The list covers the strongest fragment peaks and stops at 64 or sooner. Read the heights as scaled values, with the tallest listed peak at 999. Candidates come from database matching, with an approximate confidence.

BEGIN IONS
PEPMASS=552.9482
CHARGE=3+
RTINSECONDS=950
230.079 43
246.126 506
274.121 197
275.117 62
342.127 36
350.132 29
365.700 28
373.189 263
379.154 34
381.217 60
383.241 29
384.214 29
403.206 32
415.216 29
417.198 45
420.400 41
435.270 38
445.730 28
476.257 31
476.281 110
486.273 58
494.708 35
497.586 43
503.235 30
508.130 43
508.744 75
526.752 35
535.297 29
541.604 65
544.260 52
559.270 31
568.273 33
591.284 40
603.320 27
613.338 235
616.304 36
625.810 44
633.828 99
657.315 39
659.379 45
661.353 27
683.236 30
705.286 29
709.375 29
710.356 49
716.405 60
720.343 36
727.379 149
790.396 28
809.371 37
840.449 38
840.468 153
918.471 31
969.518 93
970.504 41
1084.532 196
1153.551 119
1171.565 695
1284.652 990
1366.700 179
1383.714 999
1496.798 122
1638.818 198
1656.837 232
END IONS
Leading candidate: C(cam)LVISDELNHTSIR
Confidence: secure, 99%
Molecular formula: C69H117N21O24S; Calculated mass: 1655.8301 Da; Intensity explained: 76%; Protein match: Serine palmitoyltransferase 2 (LCB2, P40970); Observed mass: 1655.823 Da; Residues the ladder does not order: T11-R14
Peak labels: 246.126 -> a2; 274.121 -> b2; 373.189 -> b3; 415.216 -> int. VISD; 476.257 -> y8-H2O 2+; 476.281 -> y4; 486.273 -> b4; 591.284 -> b10 2+; 613.338 -> y5; 633.828 -> y11-H2O 2+; 709.375 -> y6-H2O; 710.356 -> y6-NH3; 727.379 -> y6; 840.468 -> y7; 969.518 -> y8; 1084.532 -> y9; 1153.551 -> y10-H2O; 1171.565 -> y10; 1284.652 -> y11; 1366.700 -> y12-NH3; 1383.714 -> y12; 1496.798 -> y13; 1656.837 -> precursor

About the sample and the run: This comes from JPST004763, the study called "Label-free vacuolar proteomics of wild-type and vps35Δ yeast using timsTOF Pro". The sample originates from Saccharomyces cerevisiae. Experimental condition: strain: BY4741; material: isolated vacuoles; genotype: vps35 deletion; time: stationary phase. The protease used was trypsin. Recorded on timsTOF Pro.